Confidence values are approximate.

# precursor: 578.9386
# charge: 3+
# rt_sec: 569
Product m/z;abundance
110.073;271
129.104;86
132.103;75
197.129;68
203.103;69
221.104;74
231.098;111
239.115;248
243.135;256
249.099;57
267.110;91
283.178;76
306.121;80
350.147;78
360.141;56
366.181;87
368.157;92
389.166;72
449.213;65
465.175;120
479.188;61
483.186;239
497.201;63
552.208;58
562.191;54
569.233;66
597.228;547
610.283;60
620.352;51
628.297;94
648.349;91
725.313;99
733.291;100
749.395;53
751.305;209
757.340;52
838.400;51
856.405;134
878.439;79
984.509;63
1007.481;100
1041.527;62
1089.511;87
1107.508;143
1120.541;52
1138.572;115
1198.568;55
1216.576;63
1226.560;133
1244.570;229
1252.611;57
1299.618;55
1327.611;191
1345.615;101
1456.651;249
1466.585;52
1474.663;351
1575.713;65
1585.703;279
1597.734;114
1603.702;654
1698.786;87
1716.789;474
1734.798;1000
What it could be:
- HTEDNPGKVEHTEEL (confident)
PTMs: none
Elemental formula: C72H111N21O29
Error: +4.8 ppm
Intensity explained: 81%
Cleavages seen: 14 of 14
Neutral mass: 1733.794 Da
Order taken from the database: none
Peak labels: imm H (110.073), y1 (132.103), internal-TE-CO (203.103), b2-H2O (221.104), internal-TE (231.098), b2 (239.115), y2-H2O (243.135), internal-EH-H2O (249.099), internal-EH (267.110), internal-PGK (283.178), b3-H2O (350.147), internal-TEE (360.141), internal-VEH (366.181), b3 (368.157), b4-H2O (465.175), b4 (483.186), internal-EHTE (497.201), a5 (569.233), b5 (597.228), y5-H2O (610.283), y5 (628.297), internal-PGKVEH (648.349), b7-H2O (733.291), b7 (751.305), y6 (757.340), y7-H2O (838.400), y7 (856.405), y8 (984.509), y9 (1041.527), b10-H2O (1089.511), b10 (1107.508), y10 (1138.572), a11 (1216.576), b11-H2O (1226.560), b11 (1244.570), y11 (1252.611), b12-H2O (1327.611), b12 (1345.615), b13-H2O (1456.651), b13 (1474.663), a14 (1575.713), b14-H2O (1585.703), y14 (1597.734), b14 (1603.702), parent (1734.798)

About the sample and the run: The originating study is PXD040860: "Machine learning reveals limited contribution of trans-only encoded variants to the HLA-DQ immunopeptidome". Sample origin: Homo sapiens. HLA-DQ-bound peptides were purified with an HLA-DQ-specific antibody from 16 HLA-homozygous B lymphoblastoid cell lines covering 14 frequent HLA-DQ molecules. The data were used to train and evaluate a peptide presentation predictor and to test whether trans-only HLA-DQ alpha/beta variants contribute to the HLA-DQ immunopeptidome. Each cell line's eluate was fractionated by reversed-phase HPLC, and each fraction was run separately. The sample: run type: fraction series; strain: IHW09090; material: HLA-homozygous B lymphoblastoid cells; medium: RPMI with 15% fetal bovine serum and sodium pyruvate; extract: HLA-DQ-bound peptides (SPVL3 antibody affinity eluate); fraction: RP-HPLC fraction 16. No protease was used to prepare these peptides. Instrument = TripleTOF 5600.